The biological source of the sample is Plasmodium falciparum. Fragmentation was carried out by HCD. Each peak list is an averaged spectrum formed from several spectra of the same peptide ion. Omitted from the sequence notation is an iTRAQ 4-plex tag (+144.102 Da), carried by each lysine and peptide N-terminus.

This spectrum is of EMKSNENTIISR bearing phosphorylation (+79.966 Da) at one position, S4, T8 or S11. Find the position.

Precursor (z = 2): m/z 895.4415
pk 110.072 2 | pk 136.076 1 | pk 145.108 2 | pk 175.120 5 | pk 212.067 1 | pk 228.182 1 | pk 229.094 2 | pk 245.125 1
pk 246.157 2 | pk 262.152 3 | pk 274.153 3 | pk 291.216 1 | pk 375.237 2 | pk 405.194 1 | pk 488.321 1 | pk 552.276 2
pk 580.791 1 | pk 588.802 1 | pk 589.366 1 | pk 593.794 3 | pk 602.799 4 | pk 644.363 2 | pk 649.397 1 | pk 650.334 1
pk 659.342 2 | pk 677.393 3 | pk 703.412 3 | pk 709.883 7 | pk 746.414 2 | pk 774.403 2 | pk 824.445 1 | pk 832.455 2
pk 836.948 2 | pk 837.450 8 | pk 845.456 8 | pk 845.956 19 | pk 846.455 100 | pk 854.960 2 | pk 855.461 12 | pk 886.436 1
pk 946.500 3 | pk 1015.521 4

Position of the modification: S4. Written out: EMKS[Phospho]NENTIISR. It is S4, and not T8, that fits y6 at 703.412, y7 at 832.455 and y8 at 946.500. The ions y2 at 262.152, y6 at 703.412 and y8 at 946.500 fit S4 and not S11.

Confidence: high
Fragment ions:
cleaved tag: 145.11
y1: 175.12
y2-NH3: 245.13
a1: 246.16
y2: 262.15
b1: 274.15
y3: 375.24
b2: 405.19
y4: 488.32
b7-H3PO4 2+: 552.28
y5: 589.37
b8-H3PO4 2+: 602.80
y10-H3PO4 2+: 644.36
a3: 649.40
b9-H3PO4 2+: 659.34
b3: 677.39
y6: 703.41
y11-H3PO4 2+: 709.88
b4-H3PO4: 746.41
y7: 832.46
prec-H3PO4 2+: 846.46
prec-H2O 2+: 886.44
y8: 946.50
y9-H3PO4: 1015.52